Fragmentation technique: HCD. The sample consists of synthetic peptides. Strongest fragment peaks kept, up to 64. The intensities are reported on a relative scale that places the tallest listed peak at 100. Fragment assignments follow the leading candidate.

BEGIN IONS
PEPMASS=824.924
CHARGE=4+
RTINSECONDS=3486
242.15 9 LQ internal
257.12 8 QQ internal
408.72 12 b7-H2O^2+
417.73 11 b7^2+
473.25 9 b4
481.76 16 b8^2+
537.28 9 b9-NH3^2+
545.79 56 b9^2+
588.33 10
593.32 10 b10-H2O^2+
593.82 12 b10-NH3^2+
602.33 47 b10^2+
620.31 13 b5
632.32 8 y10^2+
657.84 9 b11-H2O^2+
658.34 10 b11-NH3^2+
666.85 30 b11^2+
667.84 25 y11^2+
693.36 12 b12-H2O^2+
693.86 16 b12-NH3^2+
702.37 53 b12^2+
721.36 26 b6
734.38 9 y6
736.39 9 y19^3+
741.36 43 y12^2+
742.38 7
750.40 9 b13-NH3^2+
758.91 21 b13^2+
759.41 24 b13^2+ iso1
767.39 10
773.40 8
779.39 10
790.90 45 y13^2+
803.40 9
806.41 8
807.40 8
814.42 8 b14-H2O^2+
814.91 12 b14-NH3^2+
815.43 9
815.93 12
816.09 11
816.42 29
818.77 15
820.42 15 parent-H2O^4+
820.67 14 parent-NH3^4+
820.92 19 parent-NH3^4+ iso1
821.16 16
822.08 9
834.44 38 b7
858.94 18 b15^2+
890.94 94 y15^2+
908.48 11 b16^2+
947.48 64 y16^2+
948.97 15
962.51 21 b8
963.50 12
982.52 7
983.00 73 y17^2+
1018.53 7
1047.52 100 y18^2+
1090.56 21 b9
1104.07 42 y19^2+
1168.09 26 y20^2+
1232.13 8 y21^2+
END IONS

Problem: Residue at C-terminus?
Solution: R (arginine).

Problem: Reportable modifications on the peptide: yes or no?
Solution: Negative.

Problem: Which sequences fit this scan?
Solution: NRTTFTLQQLEALEAVFAQTHYPDVFTR, 99%

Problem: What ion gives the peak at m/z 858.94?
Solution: m/z 858.94, ion b15^2+, the first 15 residues (NRTTFTLQQLEALEA), charge 2+.

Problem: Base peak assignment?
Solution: Identity of m/z 1047.52: y18^2+ - the last 18 residues (EALEAVFAQTHYPDVFTR), charge 2+.

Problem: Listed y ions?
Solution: y6, y10, y11, y12, y13, y15, y16, y17, y18, y19, y20 and y21.

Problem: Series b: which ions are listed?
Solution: b4, b5, b6, b7, b8, b9, b10, b11, b12, b13, b15 and b16.